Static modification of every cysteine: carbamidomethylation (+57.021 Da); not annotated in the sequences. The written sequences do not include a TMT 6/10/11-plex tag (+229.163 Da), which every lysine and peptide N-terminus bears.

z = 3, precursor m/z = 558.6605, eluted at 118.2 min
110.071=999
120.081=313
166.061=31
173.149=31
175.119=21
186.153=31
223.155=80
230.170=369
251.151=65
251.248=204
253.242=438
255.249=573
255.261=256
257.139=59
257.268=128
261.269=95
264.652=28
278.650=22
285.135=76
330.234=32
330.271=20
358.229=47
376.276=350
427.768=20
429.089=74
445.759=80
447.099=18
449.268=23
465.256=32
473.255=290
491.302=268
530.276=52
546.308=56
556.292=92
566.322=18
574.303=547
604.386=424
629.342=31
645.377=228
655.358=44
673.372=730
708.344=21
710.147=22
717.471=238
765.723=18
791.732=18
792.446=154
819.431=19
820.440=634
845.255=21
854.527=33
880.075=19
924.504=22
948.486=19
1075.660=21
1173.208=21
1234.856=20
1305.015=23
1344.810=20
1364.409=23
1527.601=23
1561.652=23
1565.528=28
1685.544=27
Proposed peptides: {"QDTVFHLIDK": "high, 99%"}
Precursor mass error: +2.5 ppm; Bond coverage: 9 of 9; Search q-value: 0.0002; Protein match: Carotenoid-cleaving dioxygenase, mitochondrial (A0A3Q2DIA0); Species: Cyprinodon variegatus; Observed mass: 1672.960 Da; Residues the ladder does not order: none
Interpreted peaks: 376.28: y1, 491.30: y2, 604.39: y3, 717.47: y4, 854.53: y5, 427.77: y5²⁺, 358.23: b1, 473.26: b2, 574.30: b3, 673.37: b4, 820.44: b5, 556.29: b3-H2O, 655.36: b4-H2O, 330.23: a1, 546.31: a3, 645.38: a4, 792.45: a5, 223.16: internal HL-CO, 251.15: internal HL, 257.14: internal FH-CO, 285.14: internal FH, 110.07: imm H, 120.08: imm F, 230.17: intact tag

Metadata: The sample derives from Cyprinodon variegatus. Experimental condition: run type: fraction series; material: liver; sex: male; TMT mix: 5 ethinyl estradiol 100 ng/L pools and 5 solvent control (DMSO) pools; time: 7 days exposure. Digested with trypsin. The measurements were made on LTQ Orbitrap Elite.